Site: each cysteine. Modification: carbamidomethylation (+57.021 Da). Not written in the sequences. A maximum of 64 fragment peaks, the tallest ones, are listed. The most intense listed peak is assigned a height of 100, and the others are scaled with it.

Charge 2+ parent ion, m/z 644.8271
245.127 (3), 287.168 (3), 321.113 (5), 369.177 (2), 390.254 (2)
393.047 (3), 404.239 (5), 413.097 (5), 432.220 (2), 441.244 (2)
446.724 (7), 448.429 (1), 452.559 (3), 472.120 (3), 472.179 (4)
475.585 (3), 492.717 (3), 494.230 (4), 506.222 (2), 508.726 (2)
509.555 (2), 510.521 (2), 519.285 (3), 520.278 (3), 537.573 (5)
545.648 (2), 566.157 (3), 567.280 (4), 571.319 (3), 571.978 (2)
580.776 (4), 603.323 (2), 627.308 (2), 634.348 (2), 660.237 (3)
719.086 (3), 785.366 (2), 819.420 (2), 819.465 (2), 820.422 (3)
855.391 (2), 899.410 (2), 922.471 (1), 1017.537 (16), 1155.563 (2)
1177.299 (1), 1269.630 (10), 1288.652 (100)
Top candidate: VGDPTGKDESRK, strong, 90%
Calculated monoisotopic mass: 1287.6419 Da
Precursor error: -1.7 ppm
Backbone bonds with an ion: 5 of 11
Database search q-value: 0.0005
Source protein: Tyrosine--tRNA ligase (tyrS, B8GWL9)
Organism: Caulobacter vibrioides
Precursor neutral mass: 1287.640 Da
Order taken from the database: V1-D3, G6-D8, S10-K12
Assignments: 1288.65 -> precursor, 1017.54 -> y9, 519.29 -> y4, 899.41 -> b9, 369.18 -> b4, 819.42 -> y7

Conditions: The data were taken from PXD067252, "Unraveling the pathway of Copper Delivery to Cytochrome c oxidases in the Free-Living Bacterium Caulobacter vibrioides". organism=Caulobacter vibrioides NA1000. Recorded for this sample: strain: NA1000; material: whole cells. The protein sample was treated with trypsin for digestion. Measurements were performed with timsTOF Pro as the instrument.